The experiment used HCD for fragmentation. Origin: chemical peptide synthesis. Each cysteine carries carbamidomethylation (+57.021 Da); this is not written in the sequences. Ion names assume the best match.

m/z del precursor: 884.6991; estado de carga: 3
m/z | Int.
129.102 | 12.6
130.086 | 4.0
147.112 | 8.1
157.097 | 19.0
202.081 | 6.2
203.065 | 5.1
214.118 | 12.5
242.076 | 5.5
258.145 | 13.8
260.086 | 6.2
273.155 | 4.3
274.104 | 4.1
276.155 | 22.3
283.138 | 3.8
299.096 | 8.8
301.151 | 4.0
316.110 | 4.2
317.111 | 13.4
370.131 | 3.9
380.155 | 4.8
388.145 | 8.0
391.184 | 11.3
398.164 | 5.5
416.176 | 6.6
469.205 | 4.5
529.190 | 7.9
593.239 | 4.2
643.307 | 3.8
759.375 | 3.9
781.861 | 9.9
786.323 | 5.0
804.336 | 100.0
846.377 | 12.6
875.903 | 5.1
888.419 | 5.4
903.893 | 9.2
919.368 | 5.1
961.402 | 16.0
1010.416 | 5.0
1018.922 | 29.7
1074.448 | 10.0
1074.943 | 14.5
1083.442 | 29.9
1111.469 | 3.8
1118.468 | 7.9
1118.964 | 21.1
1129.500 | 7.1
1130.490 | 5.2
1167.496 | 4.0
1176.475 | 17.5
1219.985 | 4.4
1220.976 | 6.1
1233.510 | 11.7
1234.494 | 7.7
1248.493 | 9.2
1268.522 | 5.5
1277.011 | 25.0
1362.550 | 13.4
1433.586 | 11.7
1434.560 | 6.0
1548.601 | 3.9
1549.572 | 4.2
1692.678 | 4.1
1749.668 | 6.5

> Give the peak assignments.
y(1) +K 147.112
y(2) +E 276.155
y(3) +D 391.184
y(5) +SD 593.239
y(7) +PN 804.336
y(8) +D 919.368
y(10) +PL 1129.500
y(11)^2 +R 643.307
y(13)^2 +YN 781.861
y(14)^2 +E 846.377
y(15)^2 +D 903.893
y(16)^2 +D 961.402
y(17)^2 +D 1018.922
y(18)^2 +E 1083.442
y(19)^2 +A 1118.964
y(20)^2 +D 1176.475
y(21)^2 +S 1219.985
y(22)^2 +G 1248.493
y(23)^2 +G 1277.011
b(2) +VG 157.097
b(3) +G 214.118
b(4) +S 301.151
b(5) +D 416.176
y(1)-17 130.086
y(2)-18 258.145
y(7)-18 786.323
y(10)-18 1111.469
y(17)-17^2 1010.416
y(18)-18^2 1074.448
y(18)-17^2 1074.943
b(4)-18 283.138
b(5)-18 398.164
b(6)-18 469.205
a(2) 129.102
a(4) 273.155
NS internal 202.081
SD internal 203.065
GSD-18 internal 242.076
GSD internal 260.086
SDA internal 274.104
NSD internal 317.111
PNSDD internal 529.190

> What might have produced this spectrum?
VGGSDAEDDDEYNRPLDPNSDDEK (very strong, 99%)

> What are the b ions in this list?
b2, b3, b4 and b5.

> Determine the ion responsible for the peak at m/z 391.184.
The signal at m/z 391.184 corresponds to y(3), namely the last 3 residues (DEK), charge 1+.